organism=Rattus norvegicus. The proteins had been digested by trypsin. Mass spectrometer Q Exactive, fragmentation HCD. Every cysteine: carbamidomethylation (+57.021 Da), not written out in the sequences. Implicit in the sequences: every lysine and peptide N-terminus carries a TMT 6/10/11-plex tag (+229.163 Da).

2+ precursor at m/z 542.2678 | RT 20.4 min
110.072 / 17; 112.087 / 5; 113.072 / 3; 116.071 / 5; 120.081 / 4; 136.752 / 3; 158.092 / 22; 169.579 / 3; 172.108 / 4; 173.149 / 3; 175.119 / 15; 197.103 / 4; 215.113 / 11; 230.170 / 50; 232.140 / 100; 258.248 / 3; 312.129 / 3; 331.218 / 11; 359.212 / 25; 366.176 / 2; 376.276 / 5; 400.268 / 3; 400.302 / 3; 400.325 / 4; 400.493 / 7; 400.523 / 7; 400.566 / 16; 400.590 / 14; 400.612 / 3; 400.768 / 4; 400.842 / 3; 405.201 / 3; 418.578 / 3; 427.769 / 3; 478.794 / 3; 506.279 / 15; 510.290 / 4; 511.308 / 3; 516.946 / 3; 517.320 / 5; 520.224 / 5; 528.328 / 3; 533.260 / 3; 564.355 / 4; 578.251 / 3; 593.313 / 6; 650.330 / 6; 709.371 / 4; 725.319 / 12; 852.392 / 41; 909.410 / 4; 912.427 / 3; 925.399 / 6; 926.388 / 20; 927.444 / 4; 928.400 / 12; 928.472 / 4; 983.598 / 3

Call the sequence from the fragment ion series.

The precursor sits at m/z 542.2678 with charge 2+, so the neutral mass is 1082.521 Da.

y ladder, starting at 19.018 for water plus a proton, read from the C-terminus:
y1 175.119: +156.101 = R
y2 232.140: +57.021 = G
y? 578.251: +346.111 = maybe C(+57.02) + W; order not shown
y? 725.319: +147.068 = F
End of the y ladder to MH+: 358.21 = E with the terminal +229.16

Here is the b series, read from the N-terminus and starting from a proton (1.007):
b1 359.212: +358.205 = E with the terminal +229.16
b2 506.279: +147.067 = F
b3 593.313: +87.034 = S
b4 650.330: +57.017 = G
b6 852.392: +202.062 = maybe A + M, or D + S; order not shown
b7 909.410: +57.018 = G
Going from the last b ion to the whole peptide (MH+ minus water): 156.11 = R

From these steps alone: EFSG[202.062]GR.

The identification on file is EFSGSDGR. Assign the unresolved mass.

The gap of 202.062 is SD, calculated 202.059.
Total: 1082.520 Da calculated, 1082.521 Da from the precursor.

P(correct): 0.99
Fragment annotation: Imm-R-NH3 = 112.087, Imm-F = 120.081, y1-NH3 = 158.092, y1 = 175.119, y2-NH3 = 215.113, cleaved tag = 230.170, y2 = 232.140, a1 = 331.218, b1 = 359.212, b2 = 506.279, precursor-H2O++ = 533.260, y6 = 578.251, b3 = 593.313, b4 = 650.330, y7 = 725.319, b6 = 852.392, b7 = 909.410